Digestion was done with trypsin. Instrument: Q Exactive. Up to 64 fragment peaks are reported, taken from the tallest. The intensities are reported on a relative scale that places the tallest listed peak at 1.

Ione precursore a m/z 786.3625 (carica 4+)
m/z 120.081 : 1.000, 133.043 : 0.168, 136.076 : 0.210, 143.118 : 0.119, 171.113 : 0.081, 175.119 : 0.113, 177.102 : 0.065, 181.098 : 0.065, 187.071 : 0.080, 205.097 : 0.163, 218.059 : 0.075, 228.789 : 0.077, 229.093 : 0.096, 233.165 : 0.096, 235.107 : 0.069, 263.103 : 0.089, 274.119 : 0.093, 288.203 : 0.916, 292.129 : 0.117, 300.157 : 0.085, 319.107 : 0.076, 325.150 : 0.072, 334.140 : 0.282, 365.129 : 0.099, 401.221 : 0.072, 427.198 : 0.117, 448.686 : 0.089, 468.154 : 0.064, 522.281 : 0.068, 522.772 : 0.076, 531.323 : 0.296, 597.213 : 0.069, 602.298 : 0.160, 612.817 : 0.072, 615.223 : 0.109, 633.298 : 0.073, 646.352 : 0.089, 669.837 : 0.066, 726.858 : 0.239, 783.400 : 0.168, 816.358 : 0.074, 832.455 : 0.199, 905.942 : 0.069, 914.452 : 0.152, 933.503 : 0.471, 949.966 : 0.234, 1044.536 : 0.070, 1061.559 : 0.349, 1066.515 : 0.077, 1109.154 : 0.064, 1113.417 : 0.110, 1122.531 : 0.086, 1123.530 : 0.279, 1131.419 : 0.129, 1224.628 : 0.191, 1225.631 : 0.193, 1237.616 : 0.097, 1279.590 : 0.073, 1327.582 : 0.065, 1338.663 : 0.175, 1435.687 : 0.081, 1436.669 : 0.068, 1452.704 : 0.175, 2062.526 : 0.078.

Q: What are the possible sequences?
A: FGSYC[+57.0215]PTTC[+57.0215]GIADFLNNYQTSVDKDLR (prob. 99%)

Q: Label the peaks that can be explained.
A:
  120.081 imm. F
  133.043 imm. C(cam)
  136.076 imm. Y
  143.118 internal GI-CO
  171.113 internal GI
  175.119 y1
  177.102 a2
  187.071 internal AD
  205.097 b2
  218.059 internal C[+57.0215]G
  229.093 internal NN
  235.107 internal DF-CO
  263.103 internal DF
  274.119 b3-H2O
  288.203 y2
  292.129 b3
  300.157 internal PTT
  319.107 internal TC[+57.0215]G
  334.140 internal ADF
  468.154 internal GSYC[+57.0215]
  522.281 y9-H2O 2+
  522.772 y9-NH3 2+
  531.323 y4
  597.213 b5-H2O
  612.817 y10 2+
  615.223 b5
  646.352 y5
  669.837 y11 2+
  726.858 y12 2+
  783.400 y13 2+
  832.455 y7
  905.942 y15-NH3 2+
  914.452 y15 2+
  933.503 y8
  949.966 y16 2+
  1044.536 y9-NH3
  1061.559 y9
  1113.417 b10-H2O
  1131.419 b10
  1224.628 y10
  1225.631 y10 iso1
  1338.663 y11
  1435.687 y12-NH3
  1452.704 y12

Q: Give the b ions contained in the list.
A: b2, b3, b5 and b10.

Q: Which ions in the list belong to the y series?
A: y1, y2, y4, y5, y7, y8, y9, y10, y11, y12, y13, y15 and y16.

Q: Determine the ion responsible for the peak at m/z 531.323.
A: m/z 531.323 is y4: the last 4 residues (KDLR), charge 1+.

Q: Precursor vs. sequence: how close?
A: Against the calculated m/z of 786.3616, the error is +1.2 ppm.